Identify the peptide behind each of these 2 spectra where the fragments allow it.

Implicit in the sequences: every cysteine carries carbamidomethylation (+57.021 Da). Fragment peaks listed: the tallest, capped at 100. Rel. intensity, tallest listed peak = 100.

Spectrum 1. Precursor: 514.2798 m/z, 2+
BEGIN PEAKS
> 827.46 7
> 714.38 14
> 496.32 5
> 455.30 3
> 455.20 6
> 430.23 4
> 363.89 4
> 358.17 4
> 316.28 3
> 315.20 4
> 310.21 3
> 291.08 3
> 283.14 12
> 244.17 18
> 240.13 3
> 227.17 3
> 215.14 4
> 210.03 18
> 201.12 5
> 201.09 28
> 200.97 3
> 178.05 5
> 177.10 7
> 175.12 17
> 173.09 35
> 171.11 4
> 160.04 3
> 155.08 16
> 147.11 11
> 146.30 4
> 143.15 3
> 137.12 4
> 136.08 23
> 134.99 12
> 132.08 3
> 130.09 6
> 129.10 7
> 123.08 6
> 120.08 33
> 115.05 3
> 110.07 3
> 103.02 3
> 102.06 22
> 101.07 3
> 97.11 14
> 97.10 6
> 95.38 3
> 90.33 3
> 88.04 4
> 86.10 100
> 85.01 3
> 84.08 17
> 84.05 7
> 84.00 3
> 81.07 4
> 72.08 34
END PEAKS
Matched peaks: 86.10 (imm(L/I)); 173.09 (a2); 201.09 (b2); 102.06 (imm(E)); 244.17 (y2); 84.08 (imm(K-NH3)); 714.38 (y7); 147.11 (y1); 129.10 (y1-H2O); 84.05 (imm(E-H2O)); 827.46 (y8); 130.09 (y1-NH3); 315.20 (y3); 430.23 (y4); 88.04 (imm(D))
Best candidate: AELGNLDAPK
Confidence: strong, 90%
Modified residues: none

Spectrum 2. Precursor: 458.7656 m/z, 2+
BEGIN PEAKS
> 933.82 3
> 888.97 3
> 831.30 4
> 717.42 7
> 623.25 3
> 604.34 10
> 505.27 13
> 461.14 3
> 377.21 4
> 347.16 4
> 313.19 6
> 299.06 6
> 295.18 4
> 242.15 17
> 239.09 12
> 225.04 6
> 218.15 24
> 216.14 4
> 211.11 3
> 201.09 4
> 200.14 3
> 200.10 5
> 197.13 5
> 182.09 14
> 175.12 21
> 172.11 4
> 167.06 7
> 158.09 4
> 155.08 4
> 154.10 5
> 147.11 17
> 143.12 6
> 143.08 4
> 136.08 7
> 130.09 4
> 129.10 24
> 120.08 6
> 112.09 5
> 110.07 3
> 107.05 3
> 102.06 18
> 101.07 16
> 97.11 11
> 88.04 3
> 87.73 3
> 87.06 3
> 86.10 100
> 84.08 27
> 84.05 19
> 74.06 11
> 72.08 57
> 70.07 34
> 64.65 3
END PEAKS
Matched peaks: 86.10 (imm(L/I)); 72.08 (imm(V)); 175.12 (y1); 84.05 (imm(Q-NH3)); 101.07 (a1); 182.09 (b2-H2O); 505.27 (y4); 74.06 (imm(T)); 604.34 (y5); 717.42 (y6); 313.19 (b3); 200.10 (b2); 112.09 (imm(R-NH3)); 158.09 (y1-NH3); 295.18 (b3-H2O); 172.11 (a2); 377.21 (y3)
Best candidate: QALVQTTR
Confidence: moderate, 80%

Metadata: Proteins were subjected to digestion with trypsin. Instrument used: Q Exactive Plus. Fragmentation used: HCD.